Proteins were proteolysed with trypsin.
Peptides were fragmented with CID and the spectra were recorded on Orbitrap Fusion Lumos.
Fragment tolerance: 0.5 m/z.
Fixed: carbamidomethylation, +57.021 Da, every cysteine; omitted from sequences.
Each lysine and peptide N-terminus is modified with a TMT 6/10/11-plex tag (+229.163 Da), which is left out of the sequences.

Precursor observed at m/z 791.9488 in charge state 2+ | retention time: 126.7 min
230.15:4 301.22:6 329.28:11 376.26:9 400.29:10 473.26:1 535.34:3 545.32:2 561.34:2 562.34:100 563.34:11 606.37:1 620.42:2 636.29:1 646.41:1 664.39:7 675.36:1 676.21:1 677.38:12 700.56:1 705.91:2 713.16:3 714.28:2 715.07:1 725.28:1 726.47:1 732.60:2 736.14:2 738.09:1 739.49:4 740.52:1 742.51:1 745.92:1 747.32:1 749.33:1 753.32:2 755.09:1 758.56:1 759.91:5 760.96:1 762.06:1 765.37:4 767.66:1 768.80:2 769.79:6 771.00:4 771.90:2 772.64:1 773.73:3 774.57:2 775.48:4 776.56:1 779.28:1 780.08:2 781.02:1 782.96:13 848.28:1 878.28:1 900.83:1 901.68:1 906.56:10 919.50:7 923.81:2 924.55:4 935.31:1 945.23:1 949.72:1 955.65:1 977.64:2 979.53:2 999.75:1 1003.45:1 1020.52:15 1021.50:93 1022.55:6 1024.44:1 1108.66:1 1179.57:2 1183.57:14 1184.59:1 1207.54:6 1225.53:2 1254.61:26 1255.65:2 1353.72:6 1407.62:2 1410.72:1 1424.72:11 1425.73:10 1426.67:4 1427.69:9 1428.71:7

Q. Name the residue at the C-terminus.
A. Lysine, i.e. K.

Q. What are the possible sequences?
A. VAYTEIDWK
Estimated confidence: 99%

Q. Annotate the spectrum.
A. {"y1": 376.26, "y2": 562.34, "y3": 677.38, "y5": 919.50, "y6": 1020.52, "y7": 1183.57, "y8": 1254.61, "b1": 329.28, "b2": 400.29, "b3": 563.34, "b4": 664.39, "b6": 906.56, "b7": 1021.50, "b8": 1207.54, "b5-H2O": 775.48, "a1": 301.22, "a3": 535.34, "a5": 765.37, "p-H2O++": 782.96, "b5-H2O iso1": 776.56, "b7 iso1": 1022.55, "y7 iso1": 1184.59, "y8 iso1": 1255.65}

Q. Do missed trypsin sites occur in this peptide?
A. Zero.